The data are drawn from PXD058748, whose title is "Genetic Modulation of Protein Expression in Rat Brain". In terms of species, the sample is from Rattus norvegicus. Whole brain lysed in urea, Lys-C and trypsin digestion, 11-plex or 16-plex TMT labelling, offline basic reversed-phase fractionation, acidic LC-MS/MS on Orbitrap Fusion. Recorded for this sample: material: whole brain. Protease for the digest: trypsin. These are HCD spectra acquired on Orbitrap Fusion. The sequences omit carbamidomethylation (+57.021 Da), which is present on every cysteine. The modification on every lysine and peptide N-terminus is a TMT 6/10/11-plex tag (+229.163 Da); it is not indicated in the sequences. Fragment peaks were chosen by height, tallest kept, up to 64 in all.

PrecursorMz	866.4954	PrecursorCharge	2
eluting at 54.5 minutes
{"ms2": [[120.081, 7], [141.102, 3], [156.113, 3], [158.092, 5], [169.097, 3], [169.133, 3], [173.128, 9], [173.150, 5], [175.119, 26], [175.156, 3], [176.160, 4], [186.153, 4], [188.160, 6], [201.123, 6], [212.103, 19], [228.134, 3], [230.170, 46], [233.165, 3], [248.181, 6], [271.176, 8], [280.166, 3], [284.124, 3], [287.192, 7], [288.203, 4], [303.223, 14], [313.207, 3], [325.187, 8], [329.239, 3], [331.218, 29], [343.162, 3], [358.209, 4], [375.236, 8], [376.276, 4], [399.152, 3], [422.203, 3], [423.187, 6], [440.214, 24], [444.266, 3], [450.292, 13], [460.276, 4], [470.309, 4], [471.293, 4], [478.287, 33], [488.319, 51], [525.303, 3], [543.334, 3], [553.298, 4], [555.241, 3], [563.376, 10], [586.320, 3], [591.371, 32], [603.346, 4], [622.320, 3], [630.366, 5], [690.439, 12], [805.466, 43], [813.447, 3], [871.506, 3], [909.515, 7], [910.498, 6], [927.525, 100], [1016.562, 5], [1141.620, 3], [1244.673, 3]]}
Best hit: TFLVDPNLDLSIR
Confidence: high
Elemental formula: C76[13C]4H131N18[15N]O23; Calculated mass: 1730.9770 Da; Intensity explained: 85%; Bond coverage: 11 of 12; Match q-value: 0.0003; Observed mass: 1730.976 Da
Peak annotations:
mz,ion
927.525,y8
488.319,y4
230.170,tag ion
805.466,b5
478.287,b2
591.371,b3
331.218,b1
175.119,y1
440.214,int(DPNL)
212.103,int(PN)
303.223,a1
450.292,a2
690.439,b4
563.376,a3
173.128,int(LS-CO)
271.176,y2-NH3
325.187,int(PNL)
375.236,y3
120.081,F immonium
909.515,y8-H2O
201.123,int(LS)
910.498,y8-NH3
1016.562,b7
158.092,y1-NH3
460.276,b2-H2O
471.293,y4-NH3
358.209,y3-NH3
470.309,y4-H2O
603.346,y5
553.298,int(PNLDL)
288.203,y2
813.447,y7-NH3
586.320,y5-NH3
228.134,int(NL)
1141.620,y10
343.162,int(NLD)
1244.673,b9